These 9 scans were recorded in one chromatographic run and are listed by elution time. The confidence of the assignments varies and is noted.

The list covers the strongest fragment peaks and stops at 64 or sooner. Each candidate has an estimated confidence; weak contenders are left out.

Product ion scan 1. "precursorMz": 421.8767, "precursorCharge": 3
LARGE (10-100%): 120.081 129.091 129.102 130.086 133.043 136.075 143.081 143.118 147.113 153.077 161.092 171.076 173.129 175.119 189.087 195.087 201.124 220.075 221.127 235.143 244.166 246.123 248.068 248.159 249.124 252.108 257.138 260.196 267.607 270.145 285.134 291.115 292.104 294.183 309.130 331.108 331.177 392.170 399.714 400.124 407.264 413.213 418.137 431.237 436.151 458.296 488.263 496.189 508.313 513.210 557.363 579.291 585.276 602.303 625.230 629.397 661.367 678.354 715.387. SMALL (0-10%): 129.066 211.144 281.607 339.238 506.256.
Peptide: C[Carbamidomethyl]STSLLNGHFK
ID confidence: 0.99
Monoisotopic mass: 1262.6078 Da
Precursor mass error: +0.4 ppm
Organism: Homo sapiens
Marked peaks: 120.081: imm F | 129.102: y1-H2O | 130.086: y1-NH3 | 133.043: a1 | 147.113: y1 | 220.075: a2 | 248.068: b2 | 294.183: y2 | 309.130: NGH internal | 331.108: b3-H2O | 418.137: b4-H2O | 431.237: y3 | 436.151: b4 | 488.263: y4 | 585.276: y5-NH3 | 602.303: y5 | 715.387: y6

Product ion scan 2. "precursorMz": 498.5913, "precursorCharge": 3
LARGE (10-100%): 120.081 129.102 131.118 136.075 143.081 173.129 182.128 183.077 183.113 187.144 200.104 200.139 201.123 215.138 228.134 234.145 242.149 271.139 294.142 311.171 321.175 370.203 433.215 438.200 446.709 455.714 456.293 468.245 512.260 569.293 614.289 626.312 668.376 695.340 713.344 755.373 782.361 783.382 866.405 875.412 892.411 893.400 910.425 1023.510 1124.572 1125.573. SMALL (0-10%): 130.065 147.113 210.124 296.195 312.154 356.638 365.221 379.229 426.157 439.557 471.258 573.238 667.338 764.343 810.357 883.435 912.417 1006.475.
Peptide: AAQVTIQS[Dehydrated]SGTFSSK
ID confidence: 0.85
Alternative assignments: AAQVTIQSS[Dehydrated]GTFSSK [0.05]
The doubt is over which residue is modified.
Monoisotopic mass: 1492.7522 Da
Precursor mass error: -0.1 ppm
Organism: Homo sapiens
Marked peaks for the first candidate: 120.081: imm F | 129.102: y1-H2O | 143.081: b2 | 147.113: y1 | 173.129: VT-CO internal | 183.113: VT-H2O internal | 187.144: TI-CO internal | 200.104: AQ internal | 200.139: QV-CO internal | 201.123: VT internal | 215.138: TI internal | 228.134: QV internal | 234.145: y2 | 242.149: IQ internal | 271.139: b3 | 311.171: IQS[Dehydrated] internal | 321.175: y3 | 370.203: b4 | 446.709: y9-H2O 2+ | 455.714: y9 2+ | 468.245: y4 | 471.258: b5 | 512.260: y10 2+ | 569.293: y5 | 626.312: y6 | 667.338: y13-H2O 2+ | 695.340: y7-H2O | 713.344: y7 | 764.343: y8-H2O | 782.361: y8 | 892.411: y9-H2O | 893.400: y9-NH3 | 910.425: y9 | 1006.475: y10-NH3 | 1023.510: y10 | 1124.572: y11 | 1125.573: y11 13C

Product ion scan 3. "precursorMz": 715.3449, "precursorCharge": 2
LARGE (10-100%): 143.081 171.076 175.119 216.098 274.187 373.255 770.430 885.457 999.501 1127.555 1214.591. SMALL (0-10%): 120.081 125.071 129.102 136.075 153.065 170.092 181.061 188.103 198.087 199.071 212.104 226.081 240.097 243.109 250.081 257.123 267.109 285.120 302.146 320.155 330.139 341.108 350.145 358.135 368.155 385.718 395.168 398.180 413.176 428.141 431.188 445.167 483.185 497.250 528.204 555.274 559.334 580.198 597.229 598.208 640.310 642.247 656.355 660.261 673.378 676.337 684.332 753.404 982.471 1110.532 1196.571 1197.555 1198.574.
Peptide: [Carbamidomethyl]-GTSQNDPNWVVR
ID confidence: 0.60
Marked peaks: 175.119: y1 | 188.103: a2 | 198.087: b2-H2O | 212.104: PN internal | 216.098: b2 | 243.109: QN internal | 274.187: y2 | 285.120: b3-H2O | 330.139: SQN internal | 358.135: QND internal | 373.255: y3 | 385.718: y6 2+ | 398.180: PNW internal | 413.176: b4-H2O | 431.188: b4 | 445.167: SQND internal | 497.250: PNWV internal | 528.204: b5-NH3 | 555.274: y9-H2O 2+ | 559.334: y4 | 642.247: b6-H2O | 656.355: y5-NH3 | 660.261: b6 | 673.378: y5 | 753.404: y6-NH3 | 770.430: y6 | 885.457: y7 | 982.471: y8-NH3 | 999.501: y8 | 1110.532: y9-NH3 | 1127.555: y9 | 1196.571: y10-H2O | 1197.555: y10-NH3 | 1214.591: y10

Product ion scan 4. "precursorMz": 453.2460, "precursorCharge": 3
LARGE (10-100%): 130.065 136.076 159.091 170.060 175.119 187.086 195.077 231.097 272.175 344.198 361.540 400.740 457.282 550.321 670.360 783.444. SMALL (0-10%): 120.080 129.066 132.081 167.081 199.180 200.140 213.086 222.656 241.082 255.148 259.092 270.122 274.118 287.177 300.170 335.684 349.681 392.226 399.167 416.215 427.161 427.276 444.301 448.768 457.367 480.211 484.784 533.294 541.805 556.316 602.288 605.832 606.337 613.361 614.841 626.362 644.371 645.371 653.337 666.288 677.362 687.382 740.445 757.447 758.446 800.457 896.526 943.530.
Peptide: EEWLLNEIRR
ID confidence: 0.99
Monoisotopic mass: 1356.7150 Da
Precursor mass error: +0.9 ppm
Marked peaks: 159.091: imm W | 175.119: y1 | 222.656: y3 2+ | 231.097: a2 | 241.082: b2-H2O | 259.092: b2 | 272.175: WL-CO internal | 287.177: y4 2+ | 300.170: WL internal | 335.684: y5-NH3 2+ | 344.198: y5 2+ | 392.226: y6-NH3 2+ | 400.740: y6 2+ | 427.161: b3-H2O | 427.276: y3-NH3 | 444.301: y3 | 448.768: y7-NH3 2+ | 457.282: y7 2+ | 541.805: y8-NH3 2+ | 550.321: y8 2+ | 556.316: y4-NH3 | 605.832: y9-H2O 2+ | 606.337: y9-H2O 2+ 13C | 614.841: y9 2+ | 670.360: y5-NH3 | 687.382: y5 | 783.444: y6-NH3 | 896.526: y7-NH3

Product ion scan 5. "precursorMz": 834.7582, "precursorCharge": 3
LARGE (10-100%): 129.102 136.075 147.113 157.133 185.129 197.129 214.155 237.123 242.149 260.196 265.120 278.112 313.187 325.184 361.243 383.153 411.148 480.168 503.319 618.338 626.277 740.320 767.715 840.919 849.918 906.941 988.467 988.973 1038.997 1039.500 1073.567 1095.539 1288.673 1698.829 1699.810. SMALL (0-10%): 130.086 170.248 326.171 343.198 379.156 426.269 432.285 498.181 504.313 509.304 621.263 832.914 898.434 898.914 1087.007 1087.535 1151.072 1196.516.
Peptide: AIQLTYNPD[Dehydrated]ESSKPNMIDAATLK
ID confidence: 0.30
Alternative assignments: AIQLTYNPDES[Dehydrated]SKPNMIDAATLK [0.25]; AIQLTYNPDE[Dehydrated]SSKPNMIDAATLK [0.15]; AIQLTYNPDESS[Dehydrated]KPNMIDAATLK [0.10]
The doubt is over which residue is modified.
Organism: Homo sapiens
Marked peaks for the first candidate: 129.102: y1-H2O | 130.086: y1-NH3 | 136.075: imm Y | 147.113: y1 | 157.133: a2 | 185.129: b2 | 214.155: IQ-CO internal | 237.123: TY-CO internal | 242.149: IQ internal | 260.196: y2 | 265.120: TY internal | 278.112: YN internal | 313.187: b3 | 325.184: QLT-H2O internal | 343.198: QLT internal | 361.243: y3 | 411.148: PD[Dehydrated]ES internal | 426.269: b4 | 432.285: y4 | 498.181: PD[Dehydrated]ESS internal | 503.319: y5 | 509.304: b5-H2O | 618.338: y6 | 626.277: PD[Dehydrated]ESSK internal | 840.919: y16-H2O 2+ | 849.918: y16 2+ | 898.434: y17-NH3 2+ | 906.941: y17 2+ | 988.467: y18 2+ | 988.973: y18 2+ 13C | 1038.997: y19 2+ | 1039.500: y19 2+ 13C | 1073.567: y10 | 1095.539: y20 2+ | 1288.673: y12 | 1698.829: y16

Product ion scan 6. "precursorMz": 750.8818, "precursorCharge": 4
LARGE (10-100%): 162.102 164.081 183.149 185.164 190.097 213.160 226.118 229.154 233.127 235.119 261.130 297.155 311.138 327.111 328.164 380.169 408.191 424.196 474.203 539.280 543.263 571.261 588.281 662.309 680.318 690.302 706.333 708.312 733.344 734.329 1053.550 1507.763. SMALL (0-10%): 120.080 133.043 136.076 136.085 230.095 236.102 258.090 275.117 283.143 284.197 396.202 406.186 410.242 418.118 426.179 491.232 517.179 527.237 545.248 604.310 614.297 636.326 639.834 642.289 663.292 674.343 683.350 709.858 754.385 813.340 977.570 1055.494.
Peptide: VLALYNQHNPGASAAPC[Carbamidomethyl]C[Carbamidomethyl]VPQALEPLPI
ID confidence: 0.90
Monoisotopic mass: 2999.4997 Da
Precursor mass error: -0.5 ppm
Organism: Homo sapiens
Marked peaks: 133.043: imm C(cam) | 136.076: imm Y | 185.164: a2 | 213.160: b2 | 229.154: y2 | 284.197: b3 | 604.310: b11 2+ | 639.834: b12 2+ | 674.343: b13-H2O 2+ | 683.350: b13 2+ | 709.858: b14-H2O 2+ | 754.385: b15 2+ | 977.570: y9 | 1053.550: b9 | 1507.763: b15

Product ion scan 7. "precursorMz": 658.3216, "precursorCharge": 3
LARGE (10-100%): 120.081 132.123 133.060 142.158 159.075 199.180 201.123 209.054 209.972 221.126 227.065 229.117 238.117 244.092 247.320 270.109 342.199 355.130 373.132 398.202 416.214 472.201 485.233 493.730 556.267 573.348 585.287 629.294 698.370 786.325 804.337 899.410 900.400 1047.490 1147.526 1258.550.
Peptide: DQEVLLQTFLDDAS[Dehydrated]PGDK
ID confidence: 0.80
Alternative assignments: DQEVLLQTFLDDASPGD[Dehydrated]K [0.10]
The doubt is over which residue is modified.
Organism: Homo sapiens
Marked peaks for the first candidate: 120.081: imm F | 201.123: EV-CO internal | 227.065: b2-NH3 | 229.117: EV internal | 238.117: AS[Dehydrated]P internal | 244.092: b2 | 270.109: PGD internal | 342.199: EVL internal | 355.130: b3-H2O | 373.132: b3 | 398.202: y4-H2O | 416.214: y4 | 472.201: b4 | 485.233: y5 | 556.267: y6 | 585.287: b5 | 629.294: y12-H2O 2+ | 698.370: b6 | 786.325: y8 | 899.410: y9 | 1147.526: y11 | 1258.550: y12-NH3

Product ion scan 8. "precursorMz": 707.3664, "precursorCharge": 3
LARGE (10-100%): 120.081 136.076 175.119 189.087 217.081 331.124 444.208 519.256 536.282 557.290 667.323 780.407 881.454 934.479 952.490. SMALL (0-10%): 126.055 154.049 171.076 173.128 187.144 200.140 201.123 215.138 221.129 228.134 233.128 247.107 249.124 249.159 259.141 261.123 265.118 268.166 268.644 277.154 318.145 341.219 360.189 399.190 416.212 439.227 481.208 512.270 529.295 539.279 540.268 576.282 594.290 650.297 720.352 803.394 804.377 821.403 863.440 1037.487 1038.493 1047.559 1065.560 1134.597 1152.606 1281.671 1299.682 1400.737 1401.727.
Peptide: SENLLYTFSLATLMPYTR
ID confidence: 0.99
Monoisotopic mass: 2119.0660 Da
Precursor mass error: +5.4 ppm
Organism: Homo sapiens
Marked peaks: 120.081: imm F | 136.076: imm Y | 173.128: SL-CO internal | 175.119: y1 | 187.144: TL-CO internal | 189.087: a2 | 200.140: NL-CO internal | 201.123: SL internal | 215.138: TL internal | 217.081: b2 | 221.129: TF-CO internal | 228.134: NL internal | 233.128: PY-CO internal | 247.107: YT-H2O internal | 249.124: TF internal | 249.159: LY-CO internal | 259.141: y2-NH3 | 261.123: PY internal | 265.118: YT internal | 268.644: y4 2+ | 277.154: LY internal | 331.124: b3 | 341.219: NLL internal | 416.212: a4 | 439.227: y3 | 444.208: b4 | 519.256: y4-NH3 | 529.295: a5 | 536.282: y4 | 539.279: b5-H2O | 540.268: b5-NH3 | 557.290: b5 | 650.297: y5-NH3 | 667.323: y5 | 720.352: b6 | 780.407: y6 | 803.394: b7-H2O | 804.377: b7-NH3 | 821.403: b7 | 863.440: y7-H2O | 881.454: y7 | 934.479: y8-H2O | 952.490: y8 | 1037.487: b9-H2O | 1038.493: b9-H2O 13C | 1047.559: y9-H2O | 1134.597: y10-H2O | 1152.606: y10 | 1281.671: y11-H2O | 1299.682: y11

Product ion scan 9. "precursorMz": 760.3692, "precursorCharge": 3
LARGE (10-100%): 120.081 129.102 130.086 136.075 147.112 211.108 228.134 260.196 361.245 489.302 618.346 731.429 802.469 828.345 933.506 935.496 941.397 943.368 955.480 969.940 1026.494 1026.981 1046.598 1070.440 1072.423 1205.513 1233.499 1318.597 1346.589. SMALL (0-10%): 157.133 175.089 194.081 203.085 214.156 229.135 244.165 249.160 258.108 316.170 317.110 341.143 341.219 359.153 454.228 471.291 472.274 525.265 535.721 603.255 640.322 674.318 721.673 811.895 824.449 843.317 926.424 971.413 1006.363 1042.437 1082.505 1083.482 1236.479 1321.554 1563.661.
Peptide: VQLSNDFDEYIMAIEQTIK + a sodium ion in place of a proton (+21.982 Da) (site open)
ID confidence: 0.90
Organism: Homo sapiens
Marked peaks: 120.081: imm F | 129.102: y1-H2O | 130.086: y1-NH3 | 136.075: imm Y | 147.112: y1 | 175.089: MA-CO internal | 203.085: MA internal | 211.108: b2-NH3 | 228.134: b2 | 258.108: EQ internal | 260.196: y2 | 316.170: IMA internal | 317.110: SND internal | 341.143: EQT-H2O internal | 341.219: b3 | 359.153: EQT internal | 361.245: y3 | 471.291: y4-H2O | 472.274: y4-NH3 | 489.302: y4 | 525.265: b5-NH3 | 618.346: y5 | 731.429: y6 | 802.469: y7 | 811.895: y13 2+ | 926.424: y15 2+ | 933.506: y8 | 941.397: b8 | 969.940: y16 2+ | 1046.598: y9 | 1070.440: b9 | 1205.513: a10 | 1233.499: b10 | 1318.597: a11 | 1346.589: b11

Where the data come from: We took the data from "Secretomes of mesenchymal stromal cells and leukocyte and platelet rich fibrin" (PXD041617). The sample comes from Homo sapiens. Sample details: material: L-PRF conditioned medium; extract: conditioned medium, 3 kDa ultrafiltration. Digested with trypsin. The instrument was LTQ Orbitrap Elite, and the fragmentation method was HCD.